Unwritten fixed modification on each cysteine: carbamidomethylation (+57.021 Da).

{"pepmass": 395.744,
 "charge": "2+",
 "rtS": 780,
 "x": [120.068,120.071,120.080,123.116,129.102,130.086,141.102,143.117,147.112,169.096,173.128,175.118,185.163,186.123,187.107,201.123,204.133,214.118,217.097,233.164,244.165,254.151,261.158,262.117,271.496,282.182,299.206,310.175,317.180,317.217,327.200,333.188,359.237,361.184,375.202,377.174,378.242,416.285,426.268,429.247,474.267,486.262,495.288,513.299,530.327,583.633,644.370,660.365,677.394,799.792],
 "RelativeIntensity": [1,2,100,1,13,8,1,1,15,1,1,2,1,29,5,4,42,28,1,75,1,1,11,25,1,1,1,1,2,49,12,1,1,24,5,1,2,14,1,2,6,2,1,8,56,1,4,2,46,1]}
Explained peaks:
- y1, 147.112
- y2, 204.133
- y3, 317.217
- y4, 416.285
- y5, 530.327
- y6, 677.394
- b2, 261.158
- b3, 375.202
- b4, 474.267
- b6, 644.370
- y1-H2O, 129.102
- y1-NH3, 130.086
- y2-H2O, 186.123
- y2-NH3, 187.107
- y3-H2O, 299.206
- y5-NH3, 513.299
- y6-NH3, 660.365
- a2, 233.164
- int NV, 214.118
- int FN, 262.117
- int NVL, 327.200
- int FNV, 361.184
- Imm-F, 120.080
Possible peptides:
#1 LFNVLGK | 99%
Mods: none | Explained intensity: 94% | Cleavages seen: 6 of 6 | Protein match: Eukaryotic translation initiation factor 3 subunit L (eif3L, Q86LA2) | Taxon: Dictyostelium discoideum | Order not shown by the fragments: none

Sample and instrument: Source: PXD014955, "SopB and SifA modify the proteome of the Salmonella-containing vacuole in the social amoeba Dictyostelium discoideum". Species in the dataset: Dictyostelium discoideum and Salmonella enterica subsp. enterica serovar Typhimurium str. 14028S. Recorded for this sample: fraction: gel slice 4. Digestion was done with trypsin. Run on Q Exactive, fragmented with HCD.